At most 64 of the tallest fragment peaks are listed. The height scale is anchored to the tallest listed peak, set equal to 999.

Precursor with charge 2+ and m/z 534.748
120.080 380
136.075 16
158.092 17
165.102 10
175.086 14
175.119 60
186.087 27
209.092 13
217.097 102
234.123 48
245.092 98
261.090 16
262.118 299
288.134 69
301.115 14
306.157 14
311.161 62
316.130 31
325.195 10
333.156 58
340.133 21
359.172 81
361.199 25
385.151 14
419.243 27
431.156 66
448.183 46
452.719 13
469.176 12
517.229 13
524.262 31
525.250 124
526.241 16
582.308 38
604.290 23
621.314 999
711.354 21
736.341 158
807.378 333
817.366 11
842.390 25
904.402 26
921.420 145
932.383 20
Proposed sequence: FNADPYWR (0.99)
Formula: C51H65N13O13
Matched intensity: 81%
Bond coverage: 7 of 7
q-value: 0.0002
Precursor neutral mass: 1067.481 Da
Order not fixed by the main ion series: none
Fragment matches: imm(F) at 120.080 | imm(Y) at 136.075 | y1-NH3 at 158.092 | y1 at 175.119 | int NA at 186.087 | a2 at 234.123 | b2-NH3 at 245.092 | b2 at 262.118 | int NAD at 301.115 | y4++ at 311.161 | b3-NH3 at 316.130 | b3 at 333.156 | y2 at 361.199 | b4-NH3 at 431.156 | b4 at 448.183 | y3 at 524.262 | y4-NH3 at 604.290 | y4 at 621.314 | y5 at 736.341 | y6 at 807.378 | y7-NH3 at 904.402 | y7 at 921.420

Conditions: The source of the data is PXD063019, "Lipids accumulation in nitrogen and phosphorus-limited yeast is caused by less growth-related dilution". Species listed for the study: Yarrowia lipolytica and Rhodotorula toruloides. Sample conditions: strain: IFO0880; material: cells; method: label-free data-dependent acquisition, Orbitrap Fusion Lumos. Proteolytic enzyme: trypsin. Fragmentation mode: HCD.